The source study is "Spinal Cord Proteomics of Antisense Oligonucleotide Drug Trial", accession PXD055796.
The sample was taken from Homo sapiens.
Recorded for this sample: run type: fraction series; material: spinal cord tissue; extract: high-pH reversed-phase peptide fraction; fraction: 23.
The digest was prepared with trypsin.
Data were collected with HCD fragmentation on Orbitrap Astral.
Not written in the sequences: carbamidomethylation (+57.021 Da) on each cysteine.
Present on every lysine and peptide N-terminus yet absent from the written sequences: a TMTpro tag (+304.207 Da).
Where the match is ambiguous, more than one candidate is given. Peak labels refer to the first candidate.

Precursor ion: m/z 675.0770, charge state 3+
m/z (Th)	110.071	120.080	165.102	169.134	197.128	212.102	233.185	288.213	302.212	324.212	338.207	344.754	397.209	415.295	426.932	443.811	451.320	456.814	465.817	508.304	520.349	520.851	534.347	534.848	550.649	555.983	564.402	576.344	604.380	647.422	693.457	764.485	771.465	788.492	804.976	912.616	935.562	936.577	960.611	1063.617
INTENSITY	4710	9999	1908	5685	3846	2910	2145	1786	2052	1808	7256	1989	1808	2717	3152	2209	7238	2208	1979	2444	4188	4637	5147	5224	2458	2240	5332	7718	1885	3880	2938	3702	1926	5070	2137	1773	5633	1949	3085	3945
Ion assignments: [(120.080, "F immonium"), (576.344, "b2"), (338.207, "b3++"), (451.320, "y1"), (169.134, "internal PV-CO"), (935.562, "b5"), (564.402, "y2"), (788.492, "b4"), (1063.617, "b6"), (647.422, "a3"), (197.128, "internal PV"), (764.485, "y4"), (960.611, "y6"), (693.457, "y3"), (771.465, "b4-NH3"), (397.209, "internal PVAE")]
Assignment: R[+0.9840]NVIFQPVAELK [75%] or RN[+0.9840]VIFQPVAELK [15%]
Same sequence; the site is what is uncertain.
Protein: ATP-dependent 6-phosphofructokinase, platelet type (PFKP, Q01813) | Location: 725-736 | Protein's organism: Homo sapiens